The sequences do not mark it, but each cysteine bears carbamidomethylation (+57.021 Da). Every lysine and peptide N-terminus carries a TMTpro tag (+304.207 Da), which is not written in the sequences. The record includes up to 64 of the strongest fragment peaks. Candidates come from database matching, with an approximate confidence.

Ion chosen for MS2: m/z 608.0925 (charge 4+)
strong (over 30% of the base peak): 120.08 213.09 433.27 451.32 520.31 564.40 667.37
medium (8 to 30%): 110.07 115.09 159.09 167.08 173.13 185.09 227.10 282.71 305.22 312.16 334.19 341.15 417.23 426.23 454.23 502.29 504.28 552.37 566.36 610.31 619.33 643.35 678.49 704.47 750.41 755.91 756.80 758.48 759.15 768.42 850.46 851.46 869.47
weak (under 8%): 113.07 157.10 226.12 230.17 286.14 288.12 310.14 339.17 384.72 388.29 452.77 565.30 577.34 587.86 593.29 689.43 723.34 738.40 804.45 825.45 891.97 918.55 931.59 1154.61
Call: QSFTTVADTPENLR(cit)LK
Posterior probability: 90%
Modifications: citrullination on R14
Error: -2.1 ppm
Backbone bonds with an ion: 9 of 15
Annotated peaks: imm F (120.08); PE internal (227.10); y2^2+ (282.71); VAD internal (286.14); ADT internal (288.12); whole tag (305.22); PEN internal (341.15); b1 (433.27); y1 (451.32); PENL internal (454.23); b2-H2O (502.29); b2 (520.31); y2 (564.40); y7^2+ (587.86); b3 (667.37); y3-NH3 (704.47); b4-H2O (750.41); b4 (768.42); b5-H2O (851.46); b5 (869.47); y5-NH3 (931.59); b8 (1154.61)

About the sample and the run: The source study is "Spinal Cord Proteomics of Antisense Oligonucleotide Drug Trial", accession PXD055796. Organism: Homo sapiens. Sample conditions: run type: fraction series; material: spinal cord tissue; extract: high-pH reversed-phase peptide fraction; fraction: 86. Enzymatic digestion was performed using trypsin. Mass spectrometer Orbitrap Astral, fragmentation HCD.